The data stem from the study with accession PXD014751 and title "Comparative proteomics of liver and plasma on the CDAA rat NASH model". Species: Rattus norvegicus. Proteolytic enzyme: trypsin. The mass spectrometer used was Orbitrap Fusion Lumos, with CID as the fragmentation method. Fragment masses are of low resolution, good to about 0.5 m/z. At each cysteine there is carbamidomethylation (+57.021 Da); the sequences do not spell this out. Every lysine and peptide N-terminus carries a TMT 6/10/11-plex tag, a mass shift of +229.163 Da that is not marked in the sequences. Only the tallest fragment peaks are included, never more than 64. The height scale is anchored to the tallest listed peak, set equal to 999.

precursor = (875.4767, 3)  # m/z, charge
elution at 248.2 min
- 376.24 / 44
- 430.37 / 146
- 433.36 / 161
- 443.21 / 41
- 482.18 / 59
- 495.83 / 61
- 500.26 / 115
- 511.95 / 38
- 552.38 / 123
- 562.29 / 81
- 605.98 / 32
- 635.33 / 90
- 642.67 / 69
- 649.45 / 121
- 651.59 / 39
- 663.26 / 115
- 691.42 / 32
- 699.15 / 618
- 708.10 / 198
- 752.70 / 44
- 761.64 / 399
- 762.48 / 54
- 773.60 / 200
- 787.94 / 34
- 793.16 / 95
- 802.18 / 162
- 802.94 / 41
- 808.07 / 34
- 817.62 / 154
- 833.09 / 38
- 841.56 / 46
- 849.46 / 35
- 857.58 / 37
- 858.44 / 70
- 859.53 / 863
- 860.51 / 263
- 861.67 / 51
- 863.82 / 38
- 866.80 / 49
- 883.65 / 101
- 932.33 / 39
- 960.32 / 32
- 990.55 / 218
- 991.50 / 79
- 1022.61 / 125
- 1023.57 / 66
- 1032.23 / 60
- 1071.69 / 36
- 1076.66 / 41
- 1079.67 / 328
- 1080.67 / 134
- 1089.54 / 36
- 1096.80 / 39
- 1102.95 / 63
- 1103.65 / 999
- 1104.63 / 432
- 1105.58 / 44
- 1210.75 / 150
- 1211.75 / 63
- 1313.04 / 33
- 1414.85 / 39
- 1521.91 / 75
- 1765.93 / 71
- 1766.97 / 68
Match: QEFGWIIPTLMGYPLSEGK
ID confidence: confident, 99%
Modified residues: only the fixed ones; Elemental formula: C118[13C]8H192N24[15N]2O32S; Monoisotopic mass: 2623.4126 Da; Error: -1.6 ppm; Matched intensity: 82%; Cleavages seen: 12 of 18; Protein match: Carboxylesterase 1D (Ces1d, P16303); Species: Rattus norvegicus; Order not shown by the fragments: Q1-G4, W5-I6, P8-T9, P14-L15
What each peak is:
- 376.24 / 44 (y1)
- 430.37 / 146 (y6(2+))
- 433.36 / 161 (y2)
- 443.21 / 41 (none)
- 482.18 / 59 (none)
- 495.83 / 61 (none)
- 500.26 / 115 (none)
- 511.95 / 38 (y7(2+))
- 552.38 / 123 (b7(2+))
- 562.29 / 81 (y3)
- 605.98 / 32 (y9(2+))
- 635.33 / 90 (none)
- 642.67 / 69 (none)
- 649.45 / 121 (y4)
- 651.59 / 39 (b9(2+))
- 663.26 / 115 (none)
- 691.42 / 32 (b4)
- 699.15 / 618 (b10-H2O(2+))
- 708.10 / 198 (b10(2+))
- 752.70 / 44 (none)
- 761.64 / 399 (y12(2+))
- 762.48 / 54 (none)
- 773.60 / 200 (b11(2+))
- 787.94 / 34 (none)
- 793.16 / 95 (b12-H2O(2+))
- 802.18 / 162 (b12(2+))
- 802.94 / 41 (none)
- 808.07 / 34 (none)
- 817.62 / 154 (none)
- 833.09 / 38 (none)
- 841.56 / 46 (y6-H2O)
- 849.46 / 35 (a5)
- 857.58 / 37 (none)
- 858.44 / 70 (none)
- 859.53 / 863 (y6)
- 860.51 / 263 (y6 13C)
- 861.67 / 51 (none)
- 863.82 / 38 (none)
- 866.80 / 49 (none)
- 883.65 / 101 (b13(2+))
- 932.33 / 39 (none)
- 960.32 / 32 (none)
- 990.55 / 218 (b6)
- 991.50 / 79 (b6 13C)
- 1022.61 / 125 (y7)
- 1023.57 / 66 (y7 13C)
- 1032.23 / 60 (b16(2+))
- 1071.69 / 36 (none)
- 1076.66 / 41 (none)
- 1079.67 / 328 (y8)
- 1080.67 / 134 (y8 13C)
- 1089.54 / 36 (none)
- 1096.80 / 39 (b17(2+))
- 1102.95 / 63 (none)
- 1103.65 / 999 (b7)
- 1104.63 / 432 (b7 13C)
- 1105.58 / 44 (none)
- 1210.75 / 150 (y9)
- 1211.75 / 63 (y9 13C)
- 1313.04 / 33 (none)
- 1414.85 / 39 (b10)
- 1521.91 / 75 (y12)
- 1765.93 / 71 (b13)
- 1766.97 / 68 (b13 13C)